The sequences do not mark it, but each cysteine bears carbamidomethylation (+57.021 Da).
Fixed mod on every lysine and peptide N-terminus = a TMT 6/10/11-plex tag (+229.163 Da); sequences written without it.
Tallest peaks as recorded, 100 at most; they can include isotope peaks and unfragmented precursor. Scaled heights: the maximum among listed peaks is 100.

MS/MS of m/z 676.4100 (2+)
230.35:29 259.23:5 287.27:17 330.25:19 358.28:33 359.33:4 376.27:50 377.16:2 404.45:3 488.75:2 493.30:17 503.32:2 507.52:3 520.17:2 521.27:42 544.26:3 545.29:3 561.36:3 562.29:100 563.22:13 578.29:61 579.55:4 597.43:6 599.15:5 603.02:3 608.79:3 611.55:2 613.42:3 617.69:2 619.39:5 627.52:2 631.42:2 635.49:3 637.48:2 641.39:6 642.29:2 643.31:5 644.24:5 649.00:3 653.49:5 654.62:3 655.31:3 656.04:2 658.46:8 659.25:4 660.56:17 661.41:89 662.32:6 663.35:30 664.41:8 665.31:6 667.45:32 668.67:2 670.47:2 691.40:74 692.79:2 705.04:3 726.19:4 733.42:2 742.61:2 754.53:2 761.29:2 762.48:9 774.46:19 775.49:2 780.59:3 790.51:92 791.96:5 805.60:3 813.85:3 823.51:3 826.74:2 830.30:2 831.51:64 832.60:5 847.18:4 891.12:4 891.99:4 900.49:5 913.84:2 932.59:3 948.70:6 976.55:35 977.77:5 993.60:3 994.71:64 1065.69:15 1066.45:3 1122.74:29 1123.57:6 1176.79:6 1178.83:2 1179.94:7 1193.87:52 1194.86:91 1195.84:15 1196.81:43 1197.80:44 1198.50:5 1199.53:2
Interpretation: GAYGIVWK
Estimated confidence: 99%
PTMs: only the fixed ones; Precursor mass error: -0.8 ppm; Share of listed intensity explained: 60%; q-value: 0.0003; Organism: Paratrimastix pyriformis; Observed mass: 1350.805 Da
Fragment annotation:
259.23 → a1
287.27 → b1
330.25 → a2
358.28 → b2 or y1-H2O
376.27 → y1
377.16 → y1 13C
493.30 → a3
503.32 → b3-H2O
521.27 → b3
545.29 → y2-NH3
562.29 → y2
563.22 → y2 13C
578.29 → b4
661.41 → y3
662.32 → y3 13C
667.45 → p-H2O^2
691.40 → b5
762.48 → a6
774.46 → y4
775.49 → y4 13C
790.51 → b6
831.51 → y5
832.60 → y5 13C
976.55 → b7
994.71 → y6
1065.69 → y7

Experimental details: The origin of the sample is Paratrimastix pyriformis. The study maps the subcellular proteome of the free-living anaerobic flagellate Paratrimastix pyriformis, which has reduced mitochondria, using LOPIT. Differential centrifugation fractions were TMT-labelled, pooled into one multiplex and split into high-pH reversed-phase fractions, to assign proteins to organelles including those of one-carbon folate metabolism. Sample details: material: cells; tmt channels: differential centrifugation subcellular fractions (LOPIT). Digestion was done with trypsin. Acquisition details: instrument Orbitrap Fusion, fragmentation CID. The fragment scans are low resolution (about ±0.5 m/z).